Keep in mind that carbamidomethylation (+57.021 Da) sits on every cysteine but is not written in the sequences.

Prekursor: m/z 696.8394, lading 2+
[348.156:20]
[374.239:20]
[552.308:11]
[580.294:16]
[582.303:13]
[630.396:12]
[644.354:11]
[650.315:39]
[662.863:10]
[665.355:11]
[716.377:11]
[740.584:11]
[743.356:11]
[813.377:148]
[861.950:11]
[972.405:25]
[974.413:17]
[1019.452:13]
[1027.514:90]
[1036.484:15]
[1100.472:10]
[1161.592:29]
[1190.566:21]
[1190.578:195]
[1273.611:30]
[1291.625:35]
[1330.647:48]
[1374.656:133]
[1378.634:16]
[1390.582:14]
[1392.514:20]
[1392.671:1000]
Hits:
1. TTYK(hib)YEM(ox)INK | 0.90
Modified residues: hydroxyisobutyrylation on K4 and oxidation on M7 | Theoretical neutral mass: 1391.6643 Da | Matched intensity: 78%
Ions assigned: 348.16 -> b(3)-H2O, 374.24 -> y(3), 580.29 -> b(4), 650.32 -> y(5), 743.36 -> b(5), 813.38 -> y(6), 1019.45 -> b(7), 1027.51 -> y(7), 1190.58 -> y(8), 1273.61 -> y(9)-H2O, 1291.63 -> y(9), 1392.67 -> parent

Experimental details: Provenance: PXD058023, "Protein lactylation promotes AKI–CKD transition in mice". Sample organism: Mus musculus. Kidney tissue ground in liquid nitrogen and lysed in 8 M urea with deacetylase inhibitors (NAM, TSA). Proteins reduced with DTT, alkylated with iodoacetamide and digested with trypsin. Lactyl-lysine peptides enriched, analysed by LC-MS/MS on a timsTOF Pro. Sample conditions: material: kidney. The proteins were cleaved with trypsin. Which instrument? timsTOF Pro. The software merged each recognised isotope cluster into one peak at charge 1.